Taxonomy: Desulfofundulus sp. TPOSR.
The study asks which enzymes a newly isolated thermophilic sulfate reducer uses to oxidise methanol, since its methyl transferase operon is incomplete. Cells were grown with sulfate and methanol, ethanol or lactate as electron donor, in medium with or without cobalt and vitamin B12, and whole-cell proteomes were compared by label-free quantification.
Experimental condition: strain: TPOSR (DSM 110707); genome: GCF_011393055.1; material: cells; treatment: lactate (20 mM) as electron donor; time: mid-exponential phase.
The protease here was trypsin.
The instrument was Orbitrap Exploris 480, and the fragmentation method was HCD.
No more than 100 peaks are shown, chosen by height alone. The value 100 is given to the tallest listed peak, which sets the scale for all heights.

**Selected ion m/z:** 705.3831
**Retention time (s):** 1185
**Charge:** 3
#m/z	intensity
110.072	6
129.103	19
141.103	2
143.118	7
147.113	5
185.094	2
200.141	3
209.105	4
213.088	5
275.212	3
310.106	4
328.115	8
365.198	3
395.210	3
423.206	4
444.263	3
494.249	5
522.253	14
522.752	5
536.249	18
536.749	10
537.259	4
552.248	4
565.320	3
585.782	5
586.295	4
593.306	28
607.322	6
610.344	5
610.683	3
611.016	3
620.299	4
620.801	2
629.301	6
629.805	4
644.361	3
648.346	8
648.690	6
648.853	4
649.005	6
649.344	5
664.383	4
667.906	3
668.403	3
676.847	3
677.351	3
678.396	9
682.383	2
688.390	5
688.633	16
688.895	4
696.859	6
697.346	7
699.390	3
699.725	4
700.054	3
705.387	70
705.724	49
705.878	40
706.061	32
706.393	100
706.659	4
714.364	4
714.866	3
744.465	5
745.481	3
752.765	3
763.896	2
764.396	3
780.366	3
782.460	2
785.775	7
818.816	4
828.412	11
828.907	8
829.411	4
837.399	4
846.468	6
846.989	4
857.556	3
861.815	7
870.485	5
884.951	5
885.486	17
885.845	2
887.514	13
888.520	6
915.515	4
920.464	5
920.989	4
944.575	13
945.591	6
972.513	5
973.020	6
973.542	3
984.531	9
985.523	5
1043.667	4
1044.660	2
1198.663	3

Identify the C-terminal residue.
Lysine, written K.

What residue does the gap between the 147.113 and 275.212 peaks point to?
Subtraction gives 128.099, which matches the residue mass of lysine (K) (128.095).

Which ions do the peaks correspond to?
147.113 [y1] | 275.212 [y2] | 744.465 [y7] | 857.556 [y8] | 944.575 [y9] | 1043.667 [y10] | 667.906 [y13++] | 846.468 [y16++] | 610.344 [y17+++] | 972.513 [y18++] | 648.690 [y18+++] | 423.206 [b4] | 552.248 [b5] | 780.366 [b7] | 837.399 [b8] | 536.249 [b10++] | 585.782 [b11++] | 629.301 [b12++] | 714.364 [b14++] | 763.896 [b15++] | 828.412 [b16++] | 884.951 [b17++] | 920.464 [b18++] | 984.531 [b19++] | 129.103 [y1-H2O] | 620.299 [b12-H2O++] | 676.847 [b13-H2O++] | 143.118 [a2] | 395.210 [a4] | 699.390 [precursor-H2O+++] | 705.387 [precursor+++] | 110.072 [imm(H)] | 536.749 [b10++ iso1] | 610.683 [y17+++ iso1] | 611.016 [y17+++ iso2] | 620.801 [b12-H2O++ iso1] | 629.805 [b12++ iso1] | 668.403 [y13++ iso1] | 677.351 [b13-H2O++ iso1] | 699.725 [precursor-H2O+++ iso1] | 700.054 [precursor-H2O+++ iso2] | 705.724 [precursor+++ iso1] | 706.061 [precursor+++ iso2] | 714.866 [b14++ iso1] | 764.396 [b15++ iso1] | 828.907 [b16++ iso1] | 829.411 [b16++ iso2] | 973.020 [y18++ iso1]

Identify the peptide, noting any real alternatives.
1) AVDHEVEGPHVSIGVELAKK | very high